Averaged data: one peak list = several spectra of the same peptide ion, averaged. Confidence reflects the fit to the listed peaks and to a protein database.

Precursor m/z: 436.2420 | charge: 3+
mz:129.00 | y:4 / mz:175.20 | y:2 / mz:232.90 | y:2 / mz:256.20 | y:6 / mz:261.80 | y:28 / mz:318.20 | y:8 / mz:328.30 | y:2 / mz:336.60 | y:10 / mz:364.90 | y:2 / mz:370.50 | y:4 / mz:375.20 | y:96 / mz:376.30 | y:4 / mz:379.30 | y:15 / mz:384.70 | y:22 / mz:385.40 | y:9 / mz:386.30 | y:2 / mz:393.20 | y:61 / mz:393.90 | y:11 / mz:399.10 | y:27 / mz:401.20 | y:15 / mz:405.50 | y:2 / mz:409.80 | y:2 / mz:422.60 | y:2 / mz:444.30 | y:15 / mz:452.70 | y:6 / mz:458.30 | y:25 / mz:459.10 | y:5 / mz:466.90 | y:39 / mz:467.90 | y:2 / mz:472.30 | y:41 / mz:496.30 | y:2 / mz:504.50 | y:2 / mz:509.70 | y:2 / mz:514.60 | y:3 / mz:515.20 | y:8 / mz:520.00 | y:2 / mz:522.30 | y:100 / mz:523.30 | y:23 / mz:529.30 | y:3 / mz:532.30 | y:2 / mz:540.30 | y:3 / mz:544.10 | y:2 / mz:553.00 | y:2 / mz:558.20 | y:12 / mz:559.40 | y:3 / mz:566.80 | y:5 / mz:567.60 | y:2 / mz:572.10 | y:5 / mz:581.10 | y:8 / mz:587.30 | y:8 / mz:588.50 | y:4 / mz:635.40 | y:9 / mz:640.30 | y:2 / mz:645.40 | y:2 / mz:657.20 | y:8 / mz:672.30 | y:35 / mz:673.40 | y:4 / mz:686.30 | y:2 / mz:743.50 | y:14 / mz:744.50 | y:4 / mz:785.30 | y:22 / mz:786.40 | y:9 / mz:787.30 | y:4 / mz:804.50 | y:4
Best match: KQSDVNLFLSR
Conf.: 0.99
Residues whose order the peaks leave open: K1-V5, L9-S10
Interpreted peaks:
522.30: y4
375.20: y3
393.20: b7^2
466.90: b8^2
672.30: b6
261.80: y4^2
384.70: b7-NH3^2 or b7-H2O^2
785.30: b7
558.20: b5
336.60: b6^2
786.40: b7 13C
635.40: y5
318.20: y5^2
566.80: b10^2
376.30: y3 13C
673.40: b6 13C
175.20: y1

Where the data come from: Sample organism: Schizosaccharomyces pombe. Precursors were fragmented using CID. Expect fragment mass errors of up to 0.5 m/z.